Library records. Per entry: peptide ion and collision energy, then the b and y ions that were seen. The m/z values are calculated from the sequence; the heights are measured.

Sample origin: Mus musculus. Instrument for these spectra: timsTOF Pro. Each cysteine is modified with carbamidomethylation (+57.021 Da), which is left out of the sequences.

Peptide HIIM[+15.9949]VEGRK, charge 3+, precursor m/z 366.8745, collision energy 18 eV
360.235	49	y3
364.234	75	b3
424.737	100	y7 2+
489.278	60	y4
511.270	48	b4
588.346	30	y5
610.338	53	b5
739.381	64	b6

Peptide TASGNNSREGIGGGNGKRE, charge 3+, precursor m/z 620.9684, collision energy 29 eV
304.162	17	y2
387.696	47	y8 2+
431.188	34	b5
444.238	30	y9 2+
472.749	33	y10 2+
545.231	14	b6
603.321	30	y5
615.321	35	y12 2+
629.792	25	b14 2+
658.837	40	y13 2+
660.342	23	y6
715.858	53	y14 2+
717.364	27	y7
772.880	30	y15 2+
774.385	33	y8
788.365	25	b8
801.391	81	y16 2+
844.907	100	y17 2+
880.425	38	y18 2+
887.469	12	y9
944.491	26	y10
974.429	20	b10
1073.533	21	y11
1087.513	21	b11

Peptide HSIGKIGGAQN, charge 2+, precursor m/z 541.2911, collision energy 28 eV
338.182	46	b3
395.204	33	b4
446.199	62	y5
523.299	84	b5
559.283	46	y6
636.383	76	b6
687.378	100	y7
693.404	57	b7
744.400	70	y8
750.426	68	b8
821.463	70	b9
857.484	74	y9
944.516	100	y10
949.521	24	b10